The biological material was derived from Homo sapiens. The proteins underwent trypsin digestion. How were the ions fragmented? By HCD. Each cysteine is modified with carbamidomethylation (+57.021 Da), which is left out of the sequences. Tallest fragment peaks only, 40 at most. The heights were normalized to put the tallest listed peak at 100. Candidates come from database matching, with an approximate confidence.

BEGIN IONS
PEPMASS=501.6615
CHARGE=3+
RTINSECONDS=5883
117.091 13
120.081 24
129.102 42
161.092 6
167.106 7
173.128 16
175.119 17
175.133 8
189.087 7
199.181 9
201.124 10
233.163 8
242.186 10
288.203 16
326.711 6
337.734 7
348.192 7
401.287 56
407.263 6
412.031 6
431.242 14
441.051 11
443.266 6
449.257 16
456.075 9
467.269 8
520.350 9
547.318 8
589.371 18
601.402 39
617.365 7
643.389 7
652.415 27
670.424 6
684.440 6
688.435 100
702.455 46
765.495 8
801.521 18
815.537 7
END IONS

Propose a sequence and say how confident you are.
  LKLFSILSTVLLR | confident, 98%

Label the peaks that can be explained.
120.081 Imm-F; 161.092 int. ST-CO; 173.128 int. SI-CO; 175.119 y1; 189.087 int. ST; 201.124 int. SI; 242.186 b2; 288.203 y2; 348.192 int. LFS; 401.287 y3; 589.371 b5; 601.402 y5; 670.424 y6-H2O; 684.440 b6-H2O; 688.435 y6; 702.455 b6; 801.521 y7; 815.537 b7

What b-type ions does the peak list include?
b2, b5, b6 and b7.

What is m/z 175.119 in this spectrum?
That peak, m/z 175.119, is y1: the last residue (R), charge 1+.